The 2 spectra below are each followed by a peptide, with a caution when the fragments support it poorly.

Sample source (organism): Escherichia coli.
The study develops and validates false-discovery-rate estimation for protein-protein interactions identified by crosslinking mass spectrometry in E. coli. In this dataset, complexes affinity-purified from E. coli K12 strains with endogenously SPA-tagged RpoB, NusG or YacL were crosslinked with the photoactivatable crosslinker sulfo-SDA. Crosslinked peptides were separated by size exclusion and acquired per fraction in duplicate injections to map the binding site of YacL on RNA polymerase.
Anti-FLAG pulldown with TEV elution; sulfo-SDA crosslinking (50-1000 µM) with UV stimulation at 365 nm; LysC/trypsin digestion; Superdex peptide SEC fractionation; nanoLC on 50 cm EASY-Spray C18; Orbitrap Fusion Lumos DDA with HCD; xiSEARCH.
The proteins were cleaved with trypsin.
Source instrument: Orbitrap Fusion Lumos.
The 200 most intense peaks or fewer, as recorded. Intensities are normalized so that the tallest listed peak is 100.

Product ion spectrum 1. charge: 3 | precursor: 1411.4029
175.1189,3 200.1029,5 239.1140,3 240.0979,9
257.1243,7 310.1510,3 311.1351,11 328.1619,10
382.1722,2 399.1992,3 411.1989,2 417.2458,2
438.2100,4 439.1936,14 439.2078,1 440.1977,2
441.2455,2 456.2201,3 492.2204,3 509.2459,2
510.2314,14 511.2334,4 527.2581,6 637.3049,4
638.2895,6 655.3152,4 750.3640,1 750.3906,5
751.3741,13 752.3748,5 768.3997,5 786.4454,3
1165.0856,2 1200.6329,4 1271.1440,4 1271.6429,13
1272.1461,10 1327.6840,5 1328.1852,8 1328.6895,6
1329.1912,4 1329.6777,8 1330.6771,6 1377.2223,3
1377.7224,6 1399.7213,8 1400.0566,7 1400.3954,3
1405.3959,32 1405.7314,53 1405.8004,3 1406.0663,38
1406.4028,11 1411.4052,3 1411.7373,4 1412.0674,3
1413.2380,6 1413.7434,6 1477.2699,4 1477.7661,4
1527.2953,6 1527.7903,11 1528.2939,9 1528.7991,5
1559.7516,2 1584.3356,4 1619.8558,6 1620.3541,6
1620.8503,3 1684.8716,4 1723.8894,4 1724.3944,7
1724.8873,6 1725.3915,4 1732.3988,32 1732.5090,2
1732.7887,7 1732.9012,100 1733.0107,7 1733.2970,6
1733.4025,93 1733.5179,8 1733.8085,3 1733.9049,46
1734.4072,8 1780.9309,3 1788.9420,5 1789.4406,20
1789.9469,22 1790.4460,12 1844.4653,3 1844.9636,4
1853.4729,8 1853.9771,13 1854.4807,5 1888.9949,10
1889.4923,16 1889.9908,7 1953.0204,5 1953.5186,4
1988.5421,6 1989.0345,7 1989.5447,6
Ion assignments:
1732.9012  y33^2+
1733.4025  y33^2+ M+1
1405.7314  prec-H2O^3+ M+1
1733.9049  y33^2+ M+2
1406.0663  prec-H2O^3+ M+2
1405.3959  prec-H2O^3+
1789.9469  y34^2+ M+1
1789.4406  y34^2+
1889.4923  y36^2+ M+1
510.2314  b5-NH3
439.1936  b4-NH3
751.3741  y14^2+
1853.9771  y35^2+ M+1
1271.6429  y24^2+
1790.4460  y34^2+ M+2
311.1351  b3-NH3
1406.4028  prec-H2O^3+ M+3
1888.9949  y36^2+
328.1619  b3
1272.1461  y24^2+ M+1
240.0979  b2-NH3
1853.4729  y35^2+
1328.1852  y25^2+
1329.6777  y12
1734.4072  y33^2+ M+3
1889.9908  y36^2+ M+2
1724.3944  b33^2+ M+1
1989.0345  y38^2+ M+1
257.1243  b2
1989.5447  y38^2+ M+2
1619.8558  y31^2+
1988.5421  y38^2+
1620.3541  y31^2+ M+1
1328.6895  y25^2+ M+1
1413.2380  y27^2+
1377.7224  y26^2+
1330.6771  y12 M+1
1724.8873  b33^2+ M+2
638.2895  b6-NH3
1413.7434  y27^2+ M+1
527.2581  b5
200.1029  internal QA
1854.4807  y35^2+ M+2
750.3906  b7-H2O
1953.0204  y37^2+
768.3997  b7
1584.3356  y30^2+
1844.9636  y35-H2O^2+ M+1
1723.8894  b33^2+
655.3152  b6
1477.7661  y28^2+ M+1
1953.5186  y37^2+ M+1
438.2100  b4-H2O
1200.6329  y11
637.3049  b6-H2O
511.2334  b5-NH3 M+1
1411.7373  prec^3+ M+1
1329.1912  y25^2+ M+2
1725.3915  b33^2+ M+3
1477.2699  y28^2+
1411.4052  prec^3+
1412.0674  prec^3+ M+2
786.4454  y7
1620.8503  y31^2+ M+2
1844.4653  y35-H2O^2+
310.1510  b3-H2O
456.2201  b4
399.1992  internal QAQA
1780.9309  y34-NH3^2+
239.1140  b2-H2O
175.1189  y1
509.2459  b5-H2O
441.2455  internal QAQL
440.1977  b4-NH3 M+1
1165.0856  y22^2+
417.2458  y3
Peptide call: QQAQAQLPEAITQAVIGRPIN(deam)FQGLGGDEANTQAQGILER (doubtful) or QQAQAQLPEAITQAVIGRPINFQGLGGDEAN(deam)TQAQGILER (doubtful)

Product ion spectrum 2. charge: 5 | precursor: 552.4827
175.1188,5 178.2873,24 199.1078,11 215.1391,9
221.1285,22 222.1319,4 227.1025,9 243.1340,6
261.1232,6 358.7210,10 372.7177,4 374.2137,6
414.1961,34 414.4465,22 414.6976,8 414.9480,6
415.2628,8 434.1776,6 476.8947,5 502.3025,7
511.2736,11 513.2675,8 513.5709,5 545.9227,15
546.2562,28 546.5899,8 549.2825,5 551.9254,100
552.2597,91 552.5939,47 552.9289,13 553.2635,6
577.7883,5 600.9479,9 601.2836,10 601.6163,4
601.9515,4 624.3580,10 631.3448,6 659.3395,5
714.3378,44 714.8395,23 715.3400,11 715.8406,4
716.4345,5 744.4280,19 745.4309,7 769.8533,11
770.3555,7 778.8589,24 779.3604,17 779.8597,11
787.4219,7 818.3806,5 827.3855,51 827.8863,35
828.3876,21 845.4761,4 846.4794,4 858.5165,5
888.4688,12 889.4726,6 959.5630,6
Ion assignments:
827.3855  y14^2+
714.3378  y12^2+
827.8863  y14^2+ M+1
778.8589  y13^2+
714.8395  y12^2+ M+1
828.3876  y14^2+ M+2
744.4280  b6
779.3604  y13^2+ M+1
888.4688  y7
779.8597  y13^2+ M+2
199.1078  internal PE-CO
511.2736  y4
769.8533  y13-H2O^2+
715.3400  y12^2+ M+2
624.3580  y5
601.2836  y15^3+ M+1
600.9479  y15^3+
215.1391  a2
227.1025  internal PE
513.2675  y8^2+
787.4219  y6
770.3555  y13-H2O^2+ M+1
502.3025  internal KLPY
745.4309  b6 M+1
889.4726  y7 M+1
261.1232  internal PY
243.1340  b2
374.2137  y3
577.7883  y9^2+
716.4345  a6
818.3806  y14-H2O^2+
175.1188  y1
372.7177  b6^2+
601.9515  y15^3+ M+3
601.6163  y15^3+ M+2
715.8406  y12^2+ M+3
Peptide call: IEKLPYITFPEGSEEHTYLHAQR (confident)